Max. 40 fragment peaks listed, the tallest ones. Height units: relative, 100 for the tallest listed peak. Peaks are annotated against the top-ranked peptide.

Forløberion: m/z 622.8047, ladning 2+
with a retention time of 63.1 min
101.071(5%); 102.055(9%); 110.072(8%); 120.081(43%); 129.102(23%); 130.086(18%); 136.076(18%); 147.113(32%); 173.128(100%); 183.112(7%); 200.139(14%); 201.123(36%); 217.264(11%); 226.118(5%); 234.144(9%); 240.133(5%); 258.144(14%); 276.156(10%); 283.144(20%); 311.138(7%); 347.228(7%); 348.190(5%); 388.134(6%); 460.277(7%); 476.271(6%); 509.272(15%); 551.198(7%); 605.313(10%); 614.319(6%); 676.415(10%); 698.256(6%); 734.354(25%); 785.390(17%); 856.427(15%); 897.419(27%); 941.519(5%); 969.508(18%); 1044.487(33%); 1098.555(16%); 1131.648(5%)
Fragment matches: 147.113 y1 +K, 234.144 y2 +S, 347.228 y3 +I, 476.271 y4 +E, 605.313 y5 +E, 734.354 y6 +E, 897.419 y7 +Y, 1044.487 y8 +F, 201.123 b2 +SI, 348.190 b3 +F, 129.102 y1-H2O, 130.086 y1-NH3, 183.112 b2-H2O, 173.128 a2, 283.144 int(FY-CO), 311.138 int(FY), 388.134 int(EEE), 551.198 int(YEEE), 102.055 E immonium, 120.081 F immonium, 136.076 Y immonium
Peptide: SIFYEEEISK [firm, 99%]
Theoretical neutral mass: 1243.5972 Da; Intensity explained: 70%; Bonds covered: 8 of 9; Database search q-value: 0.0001; Protein match: Serine/threonine-protein kinase MRCK alpha (Cdc42bpa, Q3UU96); Observed mass: 1243.595 Da

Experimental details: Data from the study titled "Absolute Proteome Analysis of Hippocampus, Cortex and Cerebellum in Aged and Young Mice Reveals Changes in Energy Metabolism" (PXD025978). Source organism: Mus musculus. The sample: strain: C57BL/10J; extract: SDS lysate, MED FASP LysC and trypsin digest. Enzyme used for proteolysis: trypsin. The peptide ions were fragmented by HCD; the mass spectrometer was Q Exactive HF.